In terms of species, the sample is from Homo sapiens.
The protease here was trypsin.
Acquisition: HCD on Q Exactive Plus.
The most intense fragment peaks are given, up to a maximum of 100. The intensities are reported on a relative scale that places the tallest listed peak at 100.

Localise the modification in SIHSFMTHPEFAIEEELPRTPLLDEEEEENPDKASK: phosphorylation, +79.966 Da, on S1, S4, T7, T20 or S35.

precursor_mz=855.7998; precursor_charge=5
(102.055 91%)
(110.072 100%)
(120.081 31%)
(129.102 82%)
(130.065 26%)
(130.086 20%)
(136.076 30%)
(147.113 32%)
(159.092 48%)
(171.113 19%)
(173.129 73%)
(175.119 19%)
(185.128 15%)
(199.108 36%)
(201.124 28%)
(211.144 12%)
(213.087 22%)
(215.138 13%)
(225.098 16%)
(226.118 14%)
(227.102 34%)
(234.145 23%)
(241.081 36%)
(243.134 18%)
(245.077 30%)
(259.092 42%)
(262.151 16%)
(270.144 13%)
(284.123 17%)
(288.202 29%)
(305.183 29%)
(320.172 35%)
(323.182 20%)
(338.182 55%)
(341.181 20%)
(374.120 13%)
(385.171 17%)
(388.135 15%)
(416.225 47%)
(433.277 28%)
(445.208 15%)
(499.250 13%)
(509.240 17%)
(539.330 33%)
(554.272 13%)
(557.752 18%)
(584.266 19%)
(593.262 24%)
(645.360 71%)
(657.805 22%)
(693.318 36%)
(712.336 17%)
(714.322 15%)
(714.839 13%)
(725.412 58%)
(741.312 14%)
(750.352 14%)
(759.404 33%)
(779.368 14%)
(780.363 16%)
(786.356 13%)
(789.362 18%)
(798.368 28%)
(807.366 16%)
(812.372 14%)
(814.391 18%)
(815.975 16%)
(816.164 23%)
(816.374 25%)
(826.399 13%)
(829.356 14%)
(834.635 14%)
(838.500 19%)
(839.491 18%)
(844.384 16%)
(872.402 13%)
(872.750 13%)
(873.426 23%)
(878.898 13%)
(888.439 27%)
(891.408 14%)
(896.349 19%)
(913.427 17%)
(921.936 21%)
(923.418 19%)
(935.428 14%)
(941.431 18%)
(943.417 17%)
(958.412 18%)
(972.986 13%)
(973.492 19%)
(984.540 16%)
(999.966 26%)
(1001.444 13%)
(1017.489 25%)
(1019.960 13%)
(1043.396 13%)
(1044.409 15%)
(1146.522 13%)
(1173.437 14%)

Site assignment: T20 (SIHSFMTHPEFAIEEELPRT[Phospho]PLLDEEEEENPDKASK). A fit to b11++ at 657.805, b12++ at 693.318 and b17++ at 999.966 is obtained with T20 and not with T7. Localization to T20 is in line with y3 at 305.183, y6 at 645.360 and y7 at 759.404; localization to S35 is not. The assignment to T20 agrees with b11++ at 657.805, b12++ at 693.318 and b17++ at 999.966, while the assignment to S4 does not.

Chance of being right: 99%
Interpreted peaks: 147.113 -> y1; 234.145 -> y2; 305.183 -> y3; 433.277 -> y4; 645.360 -> y6; 323.182 -> y6++; 759.404 -> y7; 888.439 -> y8; 1017.489 -> y9; 509.240 -> y9++; 1146.522 -> y10; 921.936 -> y16++; 201.124 -> b2; 338.182 -> b3; 941.431 -> b8; 584.266 -> b10++; 657.805 -> b11++; 693.318 -> b12++; 814.391 -> b14++; 878.898 -> b15++; 943.417 -> b16++; 999.966 -> b17++; 129.102 -> y1-H2O; 130.086 -> y1-NH3; 913.427 -> y16-NH3++; 320.172 -> b3-H2O; 554.272 -> b5-H2O; 786.356 -> b7-H2O; 923.418 -> b8-H2O; 173.129 -> a2; 341.181 -> internal PDK; 374.120 -> internal DEE; 388.135 -> internal EEE; 445.208 -> internal PEFA; 499.250 -> internal PDKAS; 102.055 -> imm(E); 110.072 -> imm(H); 120.081 -> imm(F)